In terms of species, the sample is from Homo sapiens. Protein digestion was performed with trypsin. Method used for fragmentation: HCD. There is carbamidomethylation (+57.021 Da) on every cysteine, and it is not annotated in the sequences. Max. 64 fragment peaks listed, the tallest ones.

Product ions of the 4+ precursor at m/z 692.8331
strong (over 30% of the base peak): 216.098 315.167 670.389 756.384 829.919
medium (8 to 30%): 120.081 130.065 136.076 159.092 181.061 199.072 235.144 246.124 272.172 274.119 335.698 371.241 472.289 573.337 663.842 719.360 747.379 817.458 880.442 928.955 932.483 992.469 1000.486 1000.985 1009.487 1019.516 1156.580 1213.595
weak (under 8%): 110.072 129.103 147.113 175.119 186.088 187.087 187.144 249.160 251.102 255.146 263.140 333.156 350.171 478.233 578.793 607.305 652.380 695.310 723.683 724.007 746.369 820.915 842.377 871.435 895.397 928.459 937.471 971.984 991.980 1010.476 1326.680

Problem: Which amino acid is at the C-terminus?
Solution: That is arginine (R).

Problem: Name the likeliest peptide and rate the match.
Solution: SQVYSWGSNTFGQLGHSDFPTTVPR (prob. 0.99)

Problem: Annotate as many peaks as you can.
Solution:
110.072,Imm-H
120.081,Imm-F
136.076,Imm-Y
159.092,Imm-W
175.119,y1
186.088,int GQ
199.072,b2-NH3
216.098,b2
235.144,int VY-CO
246.124,int SW-CO
251.102,int YS
255.146,y2-NH3
263.140,int VY
272.172,y2
274.119,int SW
315.167,b3
333.156,int FGQ
335.698,y6^2
350.171,int VYS
371.241,y3
472.289,y4
478.233,b4
573.337,y5
578.793,y10^2
607.305,y11^2
652.380,y6-H2O
663.842,y12^2
670.389,y6
719.360,y13-NH3^2
747.379,y14-H2O^2
756.384,y14^2
817.458,y7
820.915,y15-H2O^2
829.919,y15^2
871.435,y16-H2O^2
880.442,y16^2
895.397,b8
928.459,y17-H2O^2
928.955,y17-NH3^2
932.483,y8
937.471,y17^2
971.984,y18-H2O^2
1000.486,y19-H2O^2
1000.985,y19-NH3^2
1009.487,y19^2
1019.516,y9
1156.580,y10
1213.595,y11
1326.680,y12